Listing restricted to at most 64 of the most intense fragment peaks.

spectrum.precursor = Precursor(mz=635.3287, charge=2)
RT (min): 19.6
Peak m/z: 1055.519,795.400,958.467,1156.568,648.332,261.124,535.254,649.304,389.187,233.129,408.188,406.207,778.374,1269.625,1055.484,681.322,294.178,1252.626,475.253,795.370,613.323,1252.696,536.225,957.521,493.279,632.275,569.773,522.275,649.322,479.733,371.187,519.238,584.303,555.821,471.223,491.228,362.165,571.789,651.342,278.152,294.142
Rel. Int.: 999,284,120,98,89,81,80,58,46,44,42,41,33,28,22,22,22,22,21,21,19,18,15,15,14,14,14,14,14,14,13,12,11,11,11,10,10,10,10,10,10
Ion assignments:
y2: 278.152
y3: 406.207
y4: 535.254
y5: 648.332
y6: 795.400
y7: 958.467
y7++: 479.733
y8: 1055.519
y9: 1156.568
b4: 475.253
y2-NH3: 261.124
y3-NH3: 389.187
y6-NH3: 778.374
y7-NH3++: 471.223
y9-H2O++: 569.773
b3-H2O: 294.178
internal PYF: 408.188
Proposed sequence: ITPYFIEQMK
Chance of being right: 0.99
Formula: C60H92N12O16S | Precursor error: -3.7 ppm | Bonds covered: 8 of 9 | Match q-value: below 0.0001 | Neutral mass: 1268.643 Da

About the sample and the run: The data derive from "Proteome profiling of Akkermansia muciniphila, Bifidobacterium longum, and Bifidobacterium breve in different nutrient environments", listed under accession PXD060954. The sample derives from Akkermansia muciniphila ATCC BAA-835. Conditions of this sample: strain: ATCC BAA-835; treatment: monoculture; medium: BHI base medium; material: cell pellet; time: 24 h. Digest: trypsin. Acquisition was done on timsTOF Pro.